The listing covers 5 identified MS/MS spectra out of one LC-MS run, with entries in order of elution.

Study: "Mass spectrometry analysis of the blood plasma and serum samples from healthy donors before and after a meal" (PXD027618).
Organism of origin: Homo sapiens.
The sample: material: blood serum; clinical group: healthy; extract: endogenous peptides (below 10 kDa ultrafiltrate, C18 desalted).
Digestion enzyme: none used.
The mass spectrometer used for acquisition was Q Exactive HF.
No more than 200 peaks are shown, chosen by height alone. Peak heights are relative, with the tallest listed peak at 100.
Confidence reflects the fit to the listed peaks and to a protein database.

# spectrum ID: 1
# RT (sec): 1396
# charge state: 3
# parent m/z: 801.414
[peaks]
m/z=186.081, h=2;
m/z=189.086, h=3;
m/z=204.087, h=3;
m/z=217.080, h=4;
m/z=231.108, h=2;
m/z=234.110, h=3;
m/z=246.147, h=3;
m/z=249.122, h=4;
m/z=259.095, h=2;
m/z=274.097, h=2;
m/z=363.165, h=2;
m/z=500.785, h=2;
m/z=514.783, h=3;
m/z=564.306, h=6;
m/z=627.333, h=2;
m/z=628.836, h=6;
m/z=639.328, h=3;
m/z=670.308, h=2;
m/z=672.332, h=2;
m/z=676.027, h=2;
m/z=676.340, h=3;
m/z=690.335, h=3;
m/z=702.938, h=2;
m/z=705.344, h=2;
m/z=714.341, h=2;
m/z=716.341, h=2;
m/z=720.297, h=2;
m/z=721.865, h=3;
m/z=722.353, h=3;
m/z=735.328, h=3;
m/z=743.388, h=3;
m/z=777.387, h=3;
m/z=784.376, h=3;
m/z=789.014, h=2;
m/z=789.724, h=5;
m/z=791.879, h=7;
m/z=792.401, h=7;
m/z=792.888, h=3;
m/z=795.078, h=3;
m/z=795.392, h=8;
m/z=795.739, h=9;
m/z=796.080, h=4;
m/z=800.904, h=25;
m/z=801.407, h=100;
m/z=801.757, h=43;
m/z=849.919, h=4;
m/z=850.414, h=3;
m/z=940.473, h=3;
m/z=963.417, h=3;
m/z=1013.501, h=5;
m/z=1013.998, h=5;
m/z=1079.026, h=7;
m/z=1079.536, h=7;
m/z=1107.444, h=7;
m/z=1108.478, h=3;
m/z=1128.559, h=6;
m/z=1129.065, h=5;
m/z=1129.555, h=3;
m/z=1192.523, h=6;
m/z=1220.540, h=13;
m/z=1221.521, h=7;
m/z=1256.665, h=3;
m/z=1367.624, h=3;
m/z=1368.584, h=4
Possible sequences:
1. ARQKKESEAVEWQQKAQMVQ (90%)
Assignments: 246.147 = y2, 514.783 = b9++, 564.306 = b10++, 1256.665 = b11, 628.836 = b11++, 721.865 = b12++, 849.919 = b14++, 1013.501 = b17++, 1079.026 = b18++, 1128.559 = b19++, 714.341 = y12-H2O++, 940.473 = b8-NH3, 777.387 = b13-NH3++, 795.392 = precursor-H2O+++, 795.739 = precursor-NH3+++, 801.407 = precursor+++, 796.080 = precursor-NH3+++ iso1, 850.414 = b14++ iso1, 1013.998 = b17++ iso1, 1079.536 = b18++ iso1, 1129.065 = b19++ iso1

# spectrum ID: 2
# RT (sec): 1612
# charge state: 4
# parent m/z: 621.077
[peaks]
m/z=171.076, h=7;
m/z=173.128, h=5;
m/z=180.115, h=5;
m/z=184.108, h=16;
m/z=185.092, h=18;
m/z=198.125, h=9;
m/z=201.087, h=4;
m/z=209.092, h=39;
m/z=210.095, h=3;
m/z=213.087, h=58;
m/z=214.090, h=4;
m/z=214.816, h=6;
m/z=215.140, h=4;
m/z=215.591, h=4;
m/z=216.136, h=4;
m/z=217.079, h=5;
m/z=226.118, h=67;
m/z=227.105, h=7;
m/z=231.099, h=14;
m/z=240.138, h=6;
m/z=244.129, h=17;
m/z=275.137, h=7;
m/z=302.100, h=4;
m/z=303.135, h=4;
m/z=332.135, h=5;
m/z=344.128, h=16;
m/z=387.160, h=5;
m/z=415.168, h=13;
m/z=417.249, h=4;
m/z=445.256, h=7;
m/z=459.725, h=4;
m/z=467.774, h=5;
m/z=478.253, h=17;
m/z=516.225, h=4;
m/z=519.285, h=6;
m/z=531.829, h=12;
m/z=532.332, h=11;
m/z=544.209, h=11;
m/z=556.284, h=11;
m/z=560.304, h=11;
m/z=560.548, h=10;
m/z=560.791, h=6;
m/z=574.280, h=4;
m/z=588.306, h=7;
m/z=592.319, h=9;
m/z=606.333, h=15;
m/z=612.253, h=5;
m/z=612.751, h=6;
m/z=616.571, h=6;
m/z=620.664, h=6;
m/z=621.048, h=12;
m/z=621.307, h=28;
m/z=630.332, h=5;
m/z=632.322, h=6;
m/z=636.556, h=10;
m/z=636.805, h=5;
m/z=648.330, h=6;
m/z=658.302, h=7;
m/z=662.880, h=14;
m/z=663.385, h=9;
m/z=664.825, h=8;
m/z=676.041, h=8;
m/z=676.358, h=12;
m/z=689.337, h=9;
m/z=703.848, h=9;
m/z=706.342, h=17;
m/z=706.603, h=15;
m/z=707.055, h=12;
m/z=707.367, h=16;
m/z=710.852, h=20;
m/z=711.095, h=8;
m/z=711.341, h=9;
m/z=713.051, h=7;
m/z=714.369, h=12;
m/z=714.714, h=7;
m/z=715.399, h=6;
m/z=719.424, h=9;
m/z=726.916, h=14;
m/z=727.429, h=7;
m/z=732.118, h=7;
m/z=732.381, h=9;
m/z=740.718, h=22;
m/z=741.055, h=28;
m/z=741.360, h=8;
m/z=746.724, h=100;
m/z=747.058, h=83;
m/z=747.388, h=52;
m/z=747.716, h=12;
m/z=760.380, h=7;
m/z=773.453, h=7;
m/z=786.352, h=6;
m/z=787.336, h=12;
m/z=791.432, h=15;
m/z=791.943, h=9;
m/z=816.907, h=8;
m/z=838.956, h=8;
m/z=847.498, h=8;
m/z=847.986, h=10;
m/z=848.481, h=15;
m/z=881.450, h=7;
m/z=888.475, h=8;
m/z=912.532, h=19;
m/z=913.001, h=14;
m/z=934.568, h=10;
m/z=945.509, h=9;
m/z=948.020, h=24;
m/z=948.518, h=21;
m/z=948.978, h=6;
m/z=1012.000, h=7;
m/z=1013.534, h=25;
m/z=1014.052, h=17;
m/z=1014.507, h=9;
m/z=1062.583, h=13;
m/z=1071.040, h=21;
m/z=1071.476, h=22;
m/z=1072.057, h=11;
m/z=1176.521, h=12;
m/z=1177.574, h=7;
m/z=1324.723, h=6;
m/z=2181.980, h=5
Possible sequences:
1. DKPDMAEIEKFDKSKLKKTET (99%)
Assignments: 478.253 = y4, 606.333 = y5, 719.424 = y6, 934.568 = y8, 467.774 = y8++, 531.829 = y9++, 1324.723 = y11, 662.880 = y11++, 726.916 = y12++, 791.432 = y13++, 847.986 = y14++, 948.020 = y16++, 1013.534 = y17++, 676.041 = y17+++, 1071.040 = y18++, 714.369 = y18+++, 746.724 = y19+++, 592.319 = y20++++, 244.129 = b2, 787.336 = b7, 588.306 = b15+++, 231.099 = y2-H2O, 226.118 = b2-H2O, 227.105 = b2-NH3, 216.136 = a2, 616.571 = precursor-H2O++++, 344.128 = internal PDM, 544.209 = internal PDMAE, 532.332 = y9++ iso1, 663.385 = y11++ iso1, 747.058 = y19+++ iso1, 747.388 = y19+++ iso2, 747.716 = y19+++ iso3, 848.481 = y14++ iso1, 948.518 = y16++ iso1

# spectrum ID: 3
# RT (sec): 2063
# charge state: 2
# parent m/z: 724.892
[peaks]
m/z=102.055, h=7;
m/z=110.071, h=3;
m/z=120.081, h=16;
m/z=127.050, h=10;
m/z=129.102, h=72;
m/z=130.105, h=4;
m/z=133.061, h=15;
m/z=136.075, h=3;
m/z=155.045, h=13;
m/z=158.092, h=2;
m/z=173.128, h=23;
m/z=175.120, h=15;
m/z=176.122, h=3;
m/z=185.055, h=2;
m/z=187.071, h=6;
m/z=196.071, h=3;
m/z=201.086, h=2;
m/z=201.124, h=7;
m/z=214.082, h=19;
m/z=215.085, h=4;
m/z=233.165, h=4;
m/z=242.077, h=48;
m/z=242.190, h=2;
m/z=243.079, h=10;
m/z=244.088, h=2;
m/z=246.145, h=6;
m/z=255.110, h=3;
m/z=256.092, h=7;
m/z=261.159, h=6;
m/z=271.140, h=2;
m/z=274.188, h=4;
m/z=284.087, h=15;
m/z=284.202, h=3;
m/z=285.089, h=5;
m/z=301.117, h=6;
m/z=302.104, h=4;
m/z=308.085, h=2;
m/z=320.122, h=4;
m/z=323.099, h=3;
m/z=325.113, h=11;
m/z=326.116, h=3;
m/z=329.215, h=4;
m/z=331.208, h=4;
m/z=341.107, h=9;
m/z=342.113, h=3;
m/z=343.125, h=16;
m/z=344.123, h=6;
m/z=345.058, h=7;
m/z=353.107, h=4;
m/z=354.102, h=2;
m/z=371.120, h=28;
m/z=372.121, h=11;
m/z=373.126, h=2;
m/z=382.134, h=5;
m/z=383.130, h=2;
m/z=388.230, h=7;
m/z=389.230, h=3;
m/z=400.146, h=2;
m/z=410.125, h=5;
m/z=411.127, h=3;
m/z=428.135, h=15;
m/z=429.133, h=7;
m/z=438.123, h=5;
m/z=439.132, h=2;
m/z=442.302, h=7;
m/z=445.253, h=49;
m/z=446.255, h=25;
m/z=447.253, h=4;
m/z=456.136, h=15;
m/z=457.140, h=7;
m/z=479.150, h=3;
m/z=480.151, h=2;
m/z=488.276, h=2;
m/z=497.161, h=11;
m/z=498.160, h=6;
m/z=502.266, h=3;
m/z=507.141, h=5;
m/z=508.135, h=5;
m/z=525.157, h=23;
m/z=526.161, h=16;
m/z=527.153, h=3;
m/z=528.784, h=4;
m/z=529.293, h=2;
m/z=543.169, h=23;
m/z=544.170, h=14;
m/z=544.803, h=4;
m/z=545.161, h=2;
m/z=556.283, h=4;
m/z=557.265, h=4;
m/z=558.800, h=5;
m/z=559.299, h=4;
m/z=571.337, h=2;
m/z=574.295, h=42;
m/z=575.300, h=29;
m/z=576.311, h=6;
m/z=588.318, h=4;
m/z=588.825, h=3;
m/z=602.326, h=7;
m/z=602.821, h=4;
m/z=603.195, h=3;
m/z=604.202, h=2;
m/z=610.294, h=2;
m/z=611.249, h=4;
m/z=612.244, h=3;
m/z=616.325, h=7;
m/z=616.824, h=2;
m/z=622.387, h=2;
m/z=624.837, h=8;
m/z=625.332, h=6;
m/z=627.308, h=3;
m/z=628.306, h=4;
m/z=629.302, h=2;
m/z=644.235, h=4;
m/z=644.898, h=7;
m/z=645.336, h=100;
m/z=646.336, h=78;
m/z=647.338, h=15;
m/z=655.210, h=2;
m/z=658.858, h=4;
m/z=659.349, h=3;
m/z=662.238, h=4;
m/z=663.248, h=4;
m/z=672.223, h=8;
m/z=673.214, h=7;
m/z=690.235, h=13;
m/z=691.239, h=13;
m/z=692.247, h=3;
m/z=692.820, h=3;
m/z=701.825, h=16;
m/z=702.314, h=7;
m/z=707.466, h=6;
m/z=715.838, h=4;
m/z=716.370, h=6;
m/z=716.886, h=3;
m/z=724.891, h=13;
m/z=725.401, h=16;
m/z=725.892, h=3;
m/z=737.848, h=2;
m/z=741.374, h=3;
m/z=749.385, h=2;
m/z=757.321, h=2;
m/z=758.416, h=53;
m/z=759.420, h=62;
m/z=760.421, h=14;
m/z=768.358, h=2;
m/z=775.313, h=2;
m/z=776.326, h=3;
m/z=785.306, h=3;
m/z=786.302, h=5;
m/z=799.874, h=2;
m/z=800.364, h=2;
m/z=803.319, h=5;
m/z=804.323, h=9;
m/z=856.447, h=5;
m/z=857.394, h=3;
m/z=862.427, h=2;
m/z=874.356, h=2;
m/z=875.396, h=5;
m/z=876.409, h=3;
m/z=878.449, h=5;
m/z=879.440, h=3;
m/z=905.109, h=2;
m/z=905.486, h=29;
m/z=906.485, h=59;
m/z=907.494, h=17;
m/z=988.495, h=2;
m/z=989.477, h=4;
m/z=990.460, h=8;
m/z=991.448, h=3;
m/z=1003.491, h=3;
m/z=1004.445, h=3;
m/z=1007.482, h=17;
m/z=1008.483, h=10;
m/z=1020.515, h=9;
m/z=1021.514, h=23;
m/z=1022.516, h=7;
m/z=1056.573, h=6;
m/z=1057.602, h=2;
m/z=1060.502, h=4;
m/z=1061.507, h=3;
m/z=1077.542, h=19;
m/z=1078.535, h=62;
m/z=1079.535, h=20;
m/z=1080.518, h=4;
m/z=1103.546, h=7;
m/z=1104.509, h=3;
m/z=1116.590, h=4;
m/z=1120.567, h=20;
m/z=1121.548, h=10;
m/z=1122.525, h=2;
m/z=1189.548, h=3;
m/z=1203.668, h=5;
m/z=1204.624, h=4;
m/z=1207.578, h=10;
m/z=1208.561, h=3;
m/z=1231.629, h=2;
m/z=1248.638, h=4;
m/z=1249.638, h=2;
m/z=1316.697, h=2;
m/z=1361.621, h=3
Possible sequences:
1. SLKIEERAEFLN (90%)
Assignments: 133.061 = y1, 246.145 = y2, 749.385 = y6, 878.449 = y7, 1007.482 = y8, 1120.567 = y9, 1248.638 = y10, 624.837 = y10++, 201.124 = b2, 329.215 = b3, 442.302 = b4, 571.337 = b5, 1056.573 = b9, 528.784 = b9++, 602.326 = b10++, 1316.697 = b11, 658.858 = b11++, 989.477 = y8-H2O, 990.460 = y8-NH3, 1103.546 = y9-NH3, 1231.629 = y10-NH3, 616.325 = y10-NH3++, 173.128 = a2, 716.370 = precursor-NH3++, 724.891 = precursor++, 102.055 = Imm-E, 120.081 = Imm-F, 616.824 = y10-NH3++ iso1, 1008.483 = y8 iso1, 1249.638 = y10 iso1

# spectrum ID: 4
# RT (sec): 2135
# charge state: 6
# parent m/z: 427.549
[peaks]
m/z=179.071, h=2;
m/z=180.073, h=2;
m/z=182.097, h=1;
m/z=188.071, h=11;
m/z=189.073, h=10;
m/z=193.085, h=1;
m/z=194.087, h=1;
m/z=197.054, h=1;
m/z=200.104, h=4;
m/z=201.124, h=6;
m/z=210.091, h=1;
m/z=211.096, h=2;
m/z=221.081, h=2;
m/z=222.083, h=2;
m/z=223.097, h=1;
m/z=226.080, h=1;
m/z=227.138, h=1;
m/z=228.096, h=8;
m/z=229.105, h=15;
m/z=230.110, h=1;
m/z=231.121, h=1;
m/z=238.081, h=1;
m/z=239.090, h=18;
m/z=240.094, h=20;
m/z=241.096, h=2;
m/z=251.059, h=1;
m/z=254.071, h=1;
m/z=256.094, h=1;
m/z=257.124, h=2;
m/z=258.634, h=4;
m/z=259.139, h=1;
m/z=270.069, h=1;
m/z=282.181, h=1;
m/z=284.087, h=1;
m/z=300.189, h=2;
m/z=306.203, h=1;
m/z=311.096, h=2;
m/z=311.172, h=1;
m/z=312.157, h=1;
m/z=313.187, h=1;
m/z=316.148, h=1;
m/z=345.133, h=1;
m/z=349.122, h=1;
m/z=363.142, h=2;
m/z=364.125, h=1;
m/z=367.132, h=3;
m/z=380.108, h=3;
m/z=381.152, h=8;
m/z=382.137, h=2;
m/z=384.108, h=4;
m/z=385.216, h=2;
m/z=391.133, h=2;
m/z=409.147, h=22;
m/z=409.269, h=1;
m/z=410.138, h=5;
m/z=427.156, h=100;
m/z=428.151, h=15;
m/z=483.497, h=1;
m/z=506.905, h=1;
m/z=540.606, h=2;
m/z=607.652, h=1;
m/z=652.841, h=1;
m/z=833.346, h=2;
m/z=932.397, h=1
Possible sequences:
1. AQINQGESITHALKHVSDDMKTH (90%)
Assignments: 257.124 = y2, 385.216 = y3, 258.634 = y4++, 316.148 = y5++, 833.346 = y7, 540.606 = y14+++, 200.104 = b2, 313.187 = b3, 259.139 = y4++ iso1

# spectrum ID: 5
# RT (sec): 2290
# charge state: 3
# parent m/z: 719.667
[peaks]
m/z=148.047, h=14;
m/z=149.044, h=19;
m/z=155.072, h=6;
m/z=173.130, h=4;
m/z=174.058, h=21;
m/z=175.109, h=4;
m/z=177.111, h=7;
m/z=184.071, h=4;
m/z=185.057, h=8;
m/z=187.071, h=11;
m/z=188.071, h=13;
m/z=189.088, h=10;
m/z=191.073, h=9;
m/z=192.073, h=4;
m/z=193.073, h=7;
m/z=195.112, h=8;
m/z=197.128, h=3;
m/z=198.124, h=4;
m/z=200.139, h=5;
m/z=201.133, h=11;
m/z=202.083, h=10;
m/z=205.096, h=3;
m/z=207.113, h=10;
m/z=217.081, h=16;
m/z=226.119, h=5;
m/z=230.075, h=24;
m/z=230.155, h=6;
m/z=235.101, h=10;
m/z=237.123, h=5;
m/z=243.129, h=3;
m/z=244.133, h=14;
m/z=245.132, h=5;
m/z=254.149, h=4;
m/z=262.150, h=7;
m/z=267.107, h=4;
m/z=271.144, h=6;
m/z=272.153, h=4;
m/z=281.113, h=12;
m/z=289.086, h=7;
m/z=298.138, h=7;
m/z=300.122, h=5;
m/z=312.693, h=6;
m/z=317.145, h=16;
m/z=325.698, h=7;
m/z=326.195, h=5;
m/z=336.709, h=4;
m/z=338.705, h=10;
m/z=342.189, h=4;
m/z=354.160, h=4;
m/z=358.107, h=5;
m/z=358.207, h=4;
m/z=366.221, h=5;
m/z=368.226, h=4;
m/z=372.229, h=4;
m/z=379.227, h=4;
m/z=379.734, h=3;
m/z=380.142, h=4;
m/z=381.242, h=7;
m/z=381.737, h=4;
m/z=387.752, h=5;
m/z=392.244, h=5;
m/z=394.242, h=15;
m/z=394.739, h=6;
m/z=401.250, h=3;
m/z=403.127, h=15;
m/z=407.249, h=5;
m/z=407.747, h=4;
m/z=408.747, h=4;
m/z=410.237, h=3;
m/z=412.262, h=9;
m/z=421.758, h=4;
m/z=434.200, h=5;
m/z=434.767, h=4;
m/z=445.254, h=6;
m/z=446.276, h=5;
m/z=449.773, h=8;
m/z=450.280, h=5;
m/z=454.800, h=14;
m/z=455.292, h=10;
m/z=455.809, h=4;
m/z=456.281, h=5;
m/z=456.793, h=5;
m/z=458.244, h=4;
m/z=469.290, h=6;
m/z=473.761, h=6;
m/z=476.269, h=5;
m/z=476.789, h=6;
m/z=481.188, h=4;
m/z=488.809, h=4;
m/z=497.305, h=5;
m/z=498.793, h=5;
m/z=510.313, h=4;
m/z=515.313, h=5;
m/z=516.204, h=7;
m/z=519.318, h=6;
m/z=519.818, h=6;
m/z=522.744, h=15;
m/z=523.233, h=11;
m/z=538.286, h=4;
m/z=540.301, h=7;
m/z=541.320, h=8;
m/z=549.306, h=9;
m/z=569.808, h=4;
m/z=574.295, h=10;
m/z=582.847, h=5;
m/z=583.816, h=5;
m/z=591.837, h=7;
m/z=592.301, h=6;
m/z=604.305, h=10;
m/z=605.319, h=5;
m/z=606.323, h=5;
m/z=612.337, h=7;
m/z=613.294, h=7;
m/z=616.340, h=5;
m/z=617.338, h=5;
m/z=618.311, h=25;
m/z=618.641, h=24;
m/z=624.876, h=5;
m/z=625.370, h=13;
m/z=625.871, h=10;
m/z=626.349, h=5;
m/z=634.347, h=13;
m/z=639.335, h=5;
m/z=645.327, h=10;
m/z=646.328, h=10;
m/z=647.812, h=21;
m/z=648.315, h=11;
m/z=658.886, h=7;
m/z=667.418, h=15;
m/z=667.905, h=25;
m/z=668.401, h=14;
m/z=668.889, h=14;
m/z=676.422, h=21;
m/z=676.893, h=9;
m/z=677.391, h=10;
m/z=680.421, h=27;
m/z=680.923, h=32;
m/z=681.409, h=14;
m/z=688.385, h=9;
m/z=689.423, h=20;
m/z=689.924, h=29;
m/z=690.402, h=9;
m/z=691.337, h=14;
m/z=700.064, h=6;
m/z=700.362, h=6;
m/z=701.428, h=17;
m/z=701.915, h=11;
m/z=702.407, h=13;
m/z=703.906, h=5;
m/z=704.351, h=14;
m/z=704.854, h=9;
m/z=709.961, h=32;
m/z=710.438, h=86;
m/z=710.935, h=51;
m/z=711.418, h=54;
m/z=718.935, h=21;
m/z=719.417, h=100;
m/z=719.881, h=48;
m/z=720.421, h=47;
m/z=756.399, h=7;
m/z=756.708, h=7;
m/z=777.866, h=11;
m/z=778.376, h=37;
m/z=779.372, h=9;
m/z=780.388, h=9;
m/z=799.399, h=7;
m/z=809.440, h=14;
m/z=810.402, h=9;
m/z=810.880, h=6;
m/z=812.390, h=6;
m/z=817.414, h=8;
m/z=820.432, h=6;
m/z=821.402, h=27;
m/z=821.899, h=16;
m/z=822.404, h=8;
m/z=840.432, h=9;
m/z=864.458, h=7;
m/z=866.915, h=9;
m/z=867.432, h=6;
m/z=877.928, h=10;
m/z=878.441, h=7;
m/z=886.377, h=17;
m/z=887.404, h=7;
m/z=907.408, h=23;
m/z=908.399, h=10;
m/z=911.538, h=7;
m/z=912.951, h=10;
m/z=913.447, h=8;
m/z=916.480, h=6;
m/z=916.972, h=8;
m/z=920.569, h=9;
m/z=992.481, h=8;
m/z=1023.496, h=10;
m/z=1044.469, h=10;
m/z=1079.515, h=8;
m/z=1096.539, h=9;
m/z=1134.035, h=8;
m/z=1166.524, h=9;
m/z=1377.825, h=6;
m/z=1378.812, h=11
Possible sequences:
1. (ac)-MDNLSSEEIQQRAHQITD (90%)
Assignments: 613.294 = y5, 840.432 = y7, 1096.539 = y9, 605.319 = y10++, 777.866 = y13++, 821.402 = y14++, 877.928 = y15++, 992.481 = y17++, 174.058 = b1, 289.086 = b2, 403.127 = b3, 516.204 = b4, 217.081 = y2-H2O, 1079.515 = y9-NH3, 812.390 = y14-H2O++, 821.899 = y14++ iso1, 822.404 = y14++ iso2